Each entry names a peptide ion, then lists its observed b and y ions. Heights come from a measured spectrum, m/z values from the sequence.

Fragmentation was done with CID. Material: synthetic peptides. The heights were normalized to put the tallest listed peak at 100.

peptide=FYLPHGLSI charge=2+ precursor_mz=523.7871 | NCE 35
219.134 9 y2
311.139 62 b2
312.179 8 y6++
332.218 1 y3
358.182 1 b6++
368.721 6 y7++
389.239 2 y4
414.724 1 b7++
424.223 16 b3
450.253 3 y8++
458.240 12 b8++
526.298 1 y5
623.351 61 y6
658.335 4 b5
715.356 1 b6
736.435 100 y7
828.440 18 b7
899.499 6 y8
915.472 11 b8

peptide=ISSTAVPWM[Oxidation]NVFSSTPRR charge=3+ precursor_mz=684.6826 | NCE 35
201.123 2 b2
214.640 1 y3++
265.164 1 y4++
288.155 2 b3
308.680 1 y5++
331.220 1 y2
352.196 1 y6++
389.203 1 b4
425.730 1 y7++
428.273 4 y3
460.240 15 b5
475.264 1 y8++
529.320 1 y4
532.286 2 y9++
559.309 18 b6
605.803 13 y10++
616.353 3 y5
656.361 3 b7
698.843 3 y11++
703.385 1 y6
747.370 100 y12++
796.904 48 y13++
832.422 17 y14++
842.441 1 b8
850.453 1 y7
882.946 7 y15++
926.462 35 y16++
939.464 11 b17++
949.521 1 y8
969.978 14 y17++
989.476 6 b9
1103.519 1 b10
1202.587 1 b11

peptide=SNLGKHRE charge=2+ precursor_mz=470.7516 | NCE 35
148.060 1 y1
202.082 46 b2
285.161 2 y4++
304.162 19 y2
313.672 5 y5++
315.166 14 b3
319.174 1 b6++
370.214 54 y6++
372.188 10 b4
397.225 44 b7++
427.236 12 y7++
441.220 100 y3
500.283 9 b5
569.315 15 y4
626.337 77 y5
637.342 1 b6
739.421 20 y6
793.443 1 b7
853.464 1 y7

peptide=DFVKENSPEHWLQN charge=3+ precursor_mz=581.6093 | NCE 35
261.119 1 y2
263.103 2 b2
310.158 1 b5++
349.174 1 y5++
362.171 1 b3
367.179 1 b6++
374.203 1 y3
410.695 1 b7++
413.696 1 y6++
459.222 1 b8++
462.222 2 y7++
490.266 1 b4
523.743 2 b9++
560.283 3 y4
592.273 1 b10++
619.309 1 b5
627.281 1 y10++
685.312 3 b11++
691.328 2 y11++
697.342 3 y5
733.352 3 b6
740.863 5 y12++
741.854 12 b12++
805.884 100 b13++
814.397 1 y13++
820.384 2 b7
826.384 1 y6
917.436 4 b8
923.437 1 y7
1010.469 1 y8
1046.479 1 b9
1124.512 1 y9
1183.538 1 b10
1253.555 1 y10
1369.617 1 b11
1482.701 1 b12

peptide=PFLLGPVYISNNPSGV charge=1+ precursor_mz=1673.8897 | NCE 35
471.297 1 b4
473.235 1 y5
528.318 3 b5
587.278 1 y6
625.371 4 b6
674.310 11 y7
724.439 24 b7
787.394 9 y8
887.503 56 b8
950.458 21 y9
1000.587 94 b9
1049.526 1 y10
1087.619 19 b10
1146.579 20 y11
1201.662 25 b11
1203.600 60 y12
1315.704 100 b12
1316.684 36 y13
1412.757 8 b13
1429.769 14 y14
1499.789 13 b14
1556.811 15 b15
1576.837 1 y15

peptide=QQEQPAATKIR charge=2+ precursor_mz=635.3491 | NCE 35
257.124 4 b2
288.203 5 y2
378.740 4 y7++
386.167 11 b3
416.298 6 y3
442.769 4 y8++
507.291 1 y9++
514.226 7 b4
517.346 16 y4
548.293 1 b10++
571.320 15 y10++
588.383 11 y5
611.278 2 b5
659.420 4 y6
682.315 4 b6
753.353 6 b7
756.473 100 y7
854.400 2 b8
884.531 26 y8
982.495 1 b9
1013.574 27 y9
1095.579 4 b10
1141.632 1 y10

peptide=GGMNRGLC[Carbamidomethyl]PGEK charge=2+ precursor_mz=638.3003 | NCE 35
246.091 1 b3
276.155 4 y2
287.132 1 b6++
333.177 8 y3
360.134 1 b4
380.687 1 y7++
430.230 98 y4
458.737 1 y8++
500.726 3 b10++
516.235 14 b5
565.247 12 b11++
573.256 11 b6
581.279 5 y10++
590.260 23 y5
609.790 17 y11++
686.340 33 b7
703.344 2 y6
760.366 14 y7
846.371 100 b8
916.467 2 y8
943.424 2 b9
1000.445 13 b10
1030.510 4 y9
1129.488 41 b11
1161.550 1 y10

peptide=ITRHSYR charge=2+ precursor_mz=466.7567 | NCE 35
175.119 69 y1
215.139 8 b2
254.653 1 b4++
281.640 2 y4++
298.169 5 b5++
338.182 11 y2
359.691 14 y5++
371.240 45 b3
379.701 16 b6++
410.215 20 y6++
425.214 31 y3
508.299 15 b4
562.273 100 y4
595.331 15 b5
718.374 2 y5
758.394 83 b6
819.422 1 y6

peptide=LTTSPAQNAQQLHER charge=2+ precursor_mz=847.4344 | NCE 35
304.162 7 y2
316.187 1 b3
403.219 1 b4
441.220 27 y3
441.233 27 y7++
498.254 1 y8++
500.271 1 b5
554.305 22 y4
562.284 5 y9++
571.309 3 b6
597.802 4 y10++
646.329 100 y11++
682.363 22 y5
689.845 47 y12++
699.367 3 b7
740.369 48 y13++
760.379 2 b14++
790.892 12 y14++
810.422 21 y6
813.410 5 b8
881.459 22 y7
884.447 3 b9
995.502 39 y8
1012.506 3 b10
1123.560 17 y9
1140.564 4 b11
1194.597 9 y10
1253.648 5 b12
1291.650 50 y11
1378.682 4 y12
1390.707 11 b13
1479.730 2 y13
1519.750 8 b14
1580.778 1 y14

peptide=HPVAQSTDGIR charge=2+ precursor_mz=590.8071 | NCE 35
175.119 2 y1
235.119 27 b2
267.145 1 b5++
281.153 1 y5++
288.203 1 y2
334.187 2 b3
345.224 27 y3
361.185 1 b7++
405.224 2 b4
418.698 1 b8++
424.217 1 y8++
460.251 1 y4
503.751 1 b10++
522.278 100 y10++
533.283 2 b5
561.299 2 y5
620.315 1 b6
648.331 6 y6
721.363 1 b7
776.390 5 y7
836.390 13 b8
847.427 32 y8
893.411 1 b9
946.495 51 y9
1006.495 2 b10
1043.548 18 y10

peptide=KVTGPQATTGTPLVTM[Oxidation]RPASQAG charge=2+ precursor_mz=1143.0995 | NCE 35
329.218 1 b3
362.167 1 y4
386.240 2 b4
433.204 2 y5
483.293 2 b5
530.257 9 y6
570.306 1 b12++
611.351 4 b6
622.327 4 y12++
676.383 1 b14++
682.388 14 b7
686.358 13 y7
701.361 2 y14++
783.436 10 b8
800.424 3 b16++
802.409 1 y16++
833.393 6 y8
837.928 3 y17++
878.475 7 b17++
884.484 15 b9
927.001 2 b18++
934.441 46 y9
941.505 14 b10
950.483 7 y19++
962.520 8 b19++
978.994 8 y20++
1006.036 7 b20++
1029.518 14 y21++
1033.510 23 y10
1042.553 47 b11
1070.065 19 b21++
1079.052 48 y22++
1105.583 19 b22++
1146.594 1 y11
1243.646 100 y12
1252.690 9 b13
1344.694 14 y13
1351.758 32 b14
1401.715 33 y14
1452.806 8 b15
1502.763 25 y15
1599.841 2 b16
1603.811 37 y16
1674.848 18 y17
1755.942 6 b17
1802.906 1 y18
1852.995 1 b18
1899.959 5 y19
1956.981 5 y20

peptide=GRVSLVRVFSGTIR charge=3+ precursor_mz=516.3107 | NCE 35
157.103 2 b3++
175.119 28 y1
195.129 1 y3++
200.619 1 b4++
214.130 9 b2
257.161 2 b5++
267.156 1 y5++
288.203 4 y2
306.695 1 b6++
313.198 4 b3
340.690 2 y6++
384.746 49 b7++
389.251 5 y3
390.224 5 y7++
400.230 9 b4
434.280 4 b8++
446.272 23 y4
468.275 9 y8++
507.814 19 b9++
533.304 41 y5
551.330 5 b10++
574.351 17 y10++
579.841 15 b11++
612.383 19 b6
617.867 69 y11++
630.365 100 b12++
667.401 84 y12++
680.373 47 y6
686.907 76 b13++
745.452 3 y13++
768.484 1 b7
779.441 39 y7
867.552 1 b8
935.542 1 y8
1101.653 1 b10
1158.674 1 b11
1259.722 1 b12

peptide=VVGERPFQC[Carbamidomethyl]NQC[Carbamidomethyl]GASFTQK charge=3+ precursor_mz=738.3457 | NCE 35
256.166 1 b3
262.147 1 y4++
271.158 1 b5++
275.171 3 y2
369.693 1 y7++
376.219 7 y3
385.208 3 b4
393.219 1 b7++
449.708 2 y8++
457.248 3 b8++
513.737 4 y9++
523.287 7 y4
537.263 8 b9++
541.309 12 b5
570.759 4 y10++
594.285 7 b10++
610.320 16 y5
650.774 11 y11++
658.314 24 b11++
681.357 10 y6
766.840 2 b13++
785.430 13 b7
788.338 2 y13++
802.359 12 b14++
836.864 17 y14++
845.875 8 b15++
898.409 21 y8
913.489 8 b8
914.914 11 y15++
919.409 4 b16++
969.933 3 b17++
979.436 1 y16++
1007.947 100 y17++
1026.467 9 y9
1033.962 9 b18++
1057.481 3 y18++
1073.520 5 b9
1140.510 2 y10
1187.563 1 b10
1300.541 1 y11
1315.621 1 b11

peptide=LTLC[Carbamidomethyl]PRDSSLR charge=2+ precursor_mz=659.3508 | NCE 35
215.139 2 b2
288.203 6 y2
289.151 1 y5++
328.223 1 b3
367.201 1 y6++
371.207 1 b6++
375.235 4 y3
415.728 7 y7++
462.267 100 y4
472.237 3 b8++
488.254 3 b4
495.743 7 y8++
552.285 9 y9++
572.295 1 b10++
577.294 11 y5
585.307 3 b5
602.809 2 y10++
733.395 1 y6
741.408 4 b6
830.448 3 y7
856.435 95 b7
943.467 4 b8
990.479 1 y8
1030.499 6 b9
1103.563 1 y9
1143.583 26 b10
1204.610 1 y10